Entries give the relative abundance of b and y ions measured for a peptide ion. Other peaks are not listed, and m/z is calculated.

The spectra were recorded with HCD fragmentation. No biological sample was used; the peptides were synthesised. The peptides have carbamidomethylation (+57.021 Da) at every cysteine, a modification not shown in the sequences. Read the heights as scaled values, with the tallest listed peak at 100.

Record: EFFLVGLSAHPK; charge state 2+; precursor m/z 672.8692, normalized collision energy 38
[147.113 12] [y1]
[244.166 39] [y2]
[277.118 100] [b2]
[381.224 24] [y3]
[424.187 38] [b3]
[452.262 5] [y4]
[539.294 14] [y5]
[652.378 7] [y6]
[709.399 54] [y7]
[808.468 33] [y8]
[921.552 13] [y9]
[1068.620 5] [y10]

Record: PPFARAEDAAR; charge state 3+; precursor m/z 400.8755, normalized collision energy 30
[175.119 5] [y1]
[195.113 1] [b2]
[285.163 1] [b5++]
[317.193 7] [y3]
[385.203 1] [b7++]
[394.704 1] [y7++]
[430.223 6] [y8++]
[432.220 2] [y4]
[442.717 1] [b8++]
[478.235 1] [b9++]
[503.757 19] [y9++]
[513.754 1] [b10++]
[552.283 100] [y10++]
[561.263 1] [y5]
[632.300 1] [y6]

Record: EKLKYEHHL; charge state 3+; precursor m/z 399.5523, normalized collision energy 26
[132.102 46] [y1]
[136.078 42] [imm. Y]
[203.614 6] [y3++]
[269.161 54] [y2]
[349.666 28] [y5++]
[406.220 33] [y3]
[413.714 49] [y6++]
[464.748 15] [b7++]
[470.256 100] [y7++]
[533.277 92] [b8++]
[534.303 33] [y8++]
[535.262 29] [y4]
[698.326 43] [y5]
[826.421 11] [y6]
[928.489 10] [b7]

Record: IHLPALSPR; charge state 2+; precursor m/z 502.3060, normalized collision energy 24
[251.150 55] [b2]
[272.166 1] [y5++]
[272.172 1] [y2]
[320.692 1] [y6++]
[359.204 1] [y3]
[364.234 63] [b3]
[377.235 1] [y7++]
[445.764 16] [y8++]
[472.288 1] [y4]
[532.324 1] [b5]
[543.325 1] [y5]
[640.378 100] [y6]
[645.408 1] [b6]
[732.440 1] [b7]
[753.462 49] [y7]

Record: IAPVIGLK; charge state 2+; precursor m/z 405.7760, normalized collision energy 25
[147.113 2] [y1]
[185.128 22] [b2]
[260.197 1] [y2]
[265.189 1] [y5++]
[282.181 1] [b3]
[313.715 100] [y6++]
[317.218 4] [y3]
[349.234 2] [y7++]
[381.250 1] [b4]
[430.302 14] [y4]
[529.371 6] [y5]
[551.355 1] [b6]
[626.424 71] [y6]
[697.461 12] [y7]

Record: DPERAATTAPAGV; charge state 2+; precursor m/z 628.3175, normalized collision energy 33
[118.086 4] [y1]
[175.108 13] [y2]
[213.087 1] [b2]
[246.145 8] [y3]
[320.656 1] [b6++]
[342.130 1] [b3]
[343.198 100] [y4]
[371.180 1] [b7++]
[414.235 9] [y5]
[421.704 4] [b8++]
[457.222 9] [b9++]
[498.231 2] [b4]
[505.749 4] [b10++]
[515.282 1] [y6]
[541.267 1] [b11++]
[569.268 2] [b5]
[569.778 1] [b12++]
[616.330 1] [y7]
[640.305 5] [b6]
[741.353 5] [b7]
[842.400 12] [b8]
[913.437 77] [b9]
[1043.548 1] [y11]
[1081.527 7] [b11]
[1138.549 5] [b12]

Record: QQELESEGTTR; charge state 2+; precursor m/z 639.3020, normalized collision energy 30
[175.119 11] [y1]
[257.124 20] [b2]
[377.214 6] [y3]
[386.167 8] [b3]
[434.236 38] [y4]
[446.722 5] [y8++]
[563.278 23] [y5]
[650.310 100] [y6]
[779.353 82] [y7]
[892.437 43] [y8]
[1021.480 47] [y9]
[1149.538 6] [y10]

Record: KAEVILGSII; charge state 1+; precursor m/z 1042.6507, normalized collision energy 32
[200.139 10] [b2]
[245.186 3] [y2]
[329.182 23] [b3]
[389.239 2] [y4]
[428.250 49] [b4]
[502.324 2] [y5]
[541.334 100] [b5]
[615.408 3] [y6]
[654.419 68] [b6]
[711.440 23] [b7]
[798.472 48] [b8]
[911.556 37] [b9]

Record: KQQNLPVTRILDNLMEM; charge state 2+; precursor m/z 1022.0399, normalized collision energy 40
[150.058 23] [y1]
[279.101 17] [y2]
[385.219 29] [b3]
[455.261 15] [b8++]
[499.262 13] [b4]
[533.312 20] [b9++]
[589.854 12] [b10++]
[612.346 50] [b5]
[703.909 37] [b12++]
[760.931 38] [b13++]
[909.515 57] [b8]
[1134.565 14] [y9]
[1235.612 17] [y10]
[1431.733 100] [y12]

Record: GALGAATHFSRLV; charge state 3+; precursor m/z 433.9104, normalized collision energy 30
[118.086 1] [y1]
[129.066 14] [b2]
[231.170 1] [y2]
[242.150 8] [b3]
[299.171 1] [b4]
[379.719 28] [y6++]
[387.271 2] [y3]
[413.714 1] [b9++]
[430.243 18] [y7++]
[465.761 15] [y8++]
[474.303 15] [y4]
[501.280 16] [y9++]
[529.791 100] [y10++]
[586.333 23] [y11++]
[591.823 1] [b12++]
[621.372 33] [y5]
[758.431 22] [y6]
[859.478 9] [y7]
[930.516 4] [y8]
[1001.553 1] [y9]
[1058.574 1] [y10]

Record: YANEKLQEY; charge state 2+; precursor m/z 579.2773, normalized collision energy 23
[182.081 44] [y1]
[235.108 64] [b2]
[311.124 23] [y2]
[349.151 12] [b3]
[424.219 6] [b7++]
[439.182 6] [y3]
[462.227 11] [y7++]
[478.193 11] [b4]
[488.740 35] [b8++]
[497.746 4] [y8++]
[552.266 4] [y4]
[606.288 5] [b5]
[680.361 16] [y5]
[719.372 12] [b6]
[809.404 17] [y6]
[847.431 54] [b7]
[923.447 100] [y7]
[976.473 43] [b8]
[994.484 31] [y8]

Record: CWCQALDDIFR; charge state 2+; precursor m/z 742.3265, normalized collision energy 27
[175.119 7] [y1]
[322.187 12] [y2]
[347.117 44] [b2]
[435.271 10] [y3]
[507.148 27] [b3]
[550.298 14] [y4]
[569.271 10] [y9++]
[635.206 7] [b4]
[662.311 6] [y10++]
[665.325 29] [y5]
[706.244 9] [b5]
[778.409 42] [y6]
[819.328 1] [b6]
[849.446 53] [y7]
[934.355 3] [b7]
[977.505 45] [y8]
[1049.381 2] [b8]
[1137.536 100] [y9]
[1323.615 3] [y10]

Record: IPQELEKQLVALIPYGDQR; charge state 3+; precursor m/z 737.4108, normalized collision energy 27
[175.119 1] [y1]
[211.144 2] [b2]
[303.178 11] [y2]
[339.203 1] [b3]
[368.175 18] [y6++]
[418.204 1] [y3]
[424.717 3] [y7++]
[468.245 3] [b4]
[475.226 2] [y4]
[483.766 2] [b8++]
[540.308 4] [b9++]
[581.329 4] [b5]
[589.843 4] [b10++]
[625.361 24] [b11++]
[638.289 3] [y5]
[681.903 34] [b12++]
[710.372 8] [b6]
[735.342 100] [y6]
[738.445 9] [b13++]
[838.467 2] [b7]
[848.426 11] [y7]
[961.510 6] [y8]
[966.525 2] [b8]
[1000.544 1] [y17++]
[1032.547 8] [y9]
[1049.071 1] [y18++]
[1079.609 3] [b9]
[1131.616 2] [y10]
[1178.678 2] [b10]
[1244.700 1] [y11]
[1249.715 3] [b11]
[1362.799 4] [b12]
[1475.883 3] [b13]